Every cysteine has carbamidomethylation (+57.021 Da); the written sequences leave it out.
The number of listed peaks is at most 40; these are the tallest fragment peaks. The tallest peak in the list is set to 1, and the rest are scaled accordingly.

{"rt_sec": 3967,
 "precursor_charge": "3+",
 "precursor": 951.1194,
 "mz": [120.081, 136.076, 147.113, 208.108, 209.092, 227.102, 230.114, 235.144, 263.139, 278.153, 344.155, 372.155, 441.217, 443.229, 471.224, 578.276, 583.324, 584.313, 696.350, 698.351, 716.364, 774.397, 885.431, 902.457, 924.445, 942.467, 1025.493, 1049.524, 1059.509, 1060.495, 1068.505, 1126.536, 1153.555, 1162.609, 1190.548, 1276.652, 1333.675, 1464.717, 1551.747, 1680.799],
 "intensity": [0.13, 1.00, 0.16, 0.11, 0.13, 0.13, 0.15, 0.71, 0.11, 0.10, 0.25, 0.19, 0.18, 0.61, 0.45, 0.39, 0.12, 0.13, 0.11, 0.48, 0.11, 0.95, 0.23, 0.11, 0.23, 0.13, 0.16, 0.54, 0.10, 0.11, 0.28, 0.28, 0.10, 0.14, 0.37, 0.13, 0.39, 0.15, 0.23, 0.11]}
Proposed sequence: QPYVIDPETQESMGNIFQPVHYMK [99%]
Calculated mass: 2850.3357 Da
Error: +0.2 ppm
Explained intensity: 82%
Bonds covered: 15 of 23
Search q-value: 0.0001
Precursor neutral mass: 2850.336 Da
What each peak is:
147.11	y1+
278.15	y2+
441.22	y3+
578.28	y4+
774.40	y6+
902.46	y7+
1049.52	y8+
1162.61	y9+
1276.65	y10+
1333.68	y11+
1464.72	y12+
1551.75	y13+
1680.80	y14+
1068.51	y18++
716.36	b6+
942.47	b8+
885.43	y7-NH3+
208.11	b2-H2O+
209.09	b2-NH3+
372.16	b3-NH3+
471.22	b4-NH3+
583.32	b5-H2O+
584.31	b5-NH3+
698.35	b6-H2O+
924.45	b8-H2O+
1025.49	b9-H2O+
1153.56	b10-H2O+
227.10	internal PE
230.11	internal TQ
235.14	internal YV-CO
263.14	internal YV
120.08	imm(F)
136.08	imm(Y)

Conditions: The sample: organism: Metallosphaera javensis; material: whole cells; treatment: none (host monoculture). Peptides were generated by digestion with trypsin. Acquired on Orbitrap Exploris 480 with HCD.